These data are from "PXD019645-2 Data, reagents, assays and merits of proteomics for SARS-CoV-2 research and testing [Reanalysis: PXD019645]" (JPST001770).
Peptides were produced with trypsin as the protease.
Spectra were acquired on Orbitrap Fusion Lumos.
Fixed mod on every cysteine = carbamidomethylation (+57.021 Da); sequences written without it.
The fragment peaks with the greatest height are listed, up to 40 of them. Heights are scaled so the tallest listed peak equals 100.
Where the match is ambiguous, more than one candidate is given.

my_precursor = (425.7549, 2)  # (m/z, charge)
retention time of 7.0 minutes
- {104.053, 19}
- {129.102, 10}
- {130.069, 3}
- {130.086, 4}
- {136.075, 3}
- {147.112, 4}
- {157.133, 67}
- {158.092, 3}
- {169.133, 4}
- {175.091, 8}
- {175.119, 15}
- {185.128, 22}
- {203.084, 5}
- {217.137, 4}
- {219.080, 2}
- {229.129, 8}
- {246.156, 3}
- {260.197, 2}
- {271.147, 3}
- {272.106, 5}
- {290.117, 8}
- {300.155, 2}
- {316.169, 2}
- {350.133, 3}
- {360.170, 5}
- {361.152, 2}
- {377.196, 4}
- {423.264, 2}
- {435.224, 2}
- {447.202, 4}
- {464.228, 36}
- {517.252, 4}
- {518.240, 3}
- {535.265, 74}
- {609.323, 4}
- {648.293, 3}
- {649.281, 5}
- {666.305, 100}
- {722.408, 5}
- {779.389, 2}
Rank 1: none found
Measured neutral mass: 849.495 Da